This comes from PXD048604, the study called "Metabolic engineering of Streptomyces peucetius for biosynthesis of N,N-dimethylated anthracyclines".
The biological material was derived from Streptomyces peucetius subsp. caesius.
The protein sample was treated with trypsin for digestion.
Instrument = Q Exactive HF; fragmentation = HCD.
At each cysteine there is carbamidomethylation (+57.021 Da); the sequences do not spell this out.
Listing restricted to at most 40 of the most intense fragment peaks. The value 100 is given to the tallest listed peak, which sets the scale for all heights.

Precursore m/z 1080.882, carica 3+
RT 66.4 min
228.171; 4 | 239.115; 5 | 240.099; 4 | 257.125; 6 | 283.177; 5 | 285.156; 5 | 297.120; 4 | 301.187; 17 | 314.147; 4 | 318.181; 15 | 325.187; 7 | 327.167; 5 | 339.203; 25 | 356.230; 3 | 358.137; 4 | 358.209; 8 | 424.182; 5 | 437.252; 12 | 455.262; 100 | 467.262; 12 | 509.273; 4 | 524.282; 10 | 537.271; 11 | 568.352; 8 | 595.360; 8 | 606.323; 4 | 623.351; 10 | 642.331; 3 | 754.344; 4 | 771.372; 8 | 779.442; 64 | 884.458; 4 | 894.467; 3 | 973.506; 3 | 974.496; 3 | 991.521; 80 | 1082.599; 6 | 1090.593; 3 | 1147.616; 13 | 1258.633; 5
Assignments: internal-QQ (257.125); y3-H2O (283.177); internal-QGV (285.156); y3 (301.187); internal-QQG (314.147); b3 (318.181); internal-PNL (325.187); internal-PLQ (339.203); internal-NNE (358.137); y4 (358.209); internal-PDPN (424.182); y5 (455.262); internal-PLQQ (467.262); internal-PLQQG (524.282); internal-PDPNL (537.271); internal-PLQQGV (623.351); b6-NH3 (642.331); b7-NH3 (771.372); y8 (779.442); b8-NH3 (884.458); y9 (894.467); y10-H2O (973.506); y10-NH3 (974.496); y10 (991.521); y11 (1090.593); y12 (1147.616); y13-NH3 (1258.633)
Hits:
1. GFLLNNELTDFDFTPLQQGVPDPNLPGPGK, 0.90
Chemical formula: C148H222N36O46
Calculated mass: 3239.6139 Da
Cleavages seen: 9 of 29
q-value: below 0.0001
Stretches of unproven order: G1-L3, L4-Q18, P23-L25, P28-K30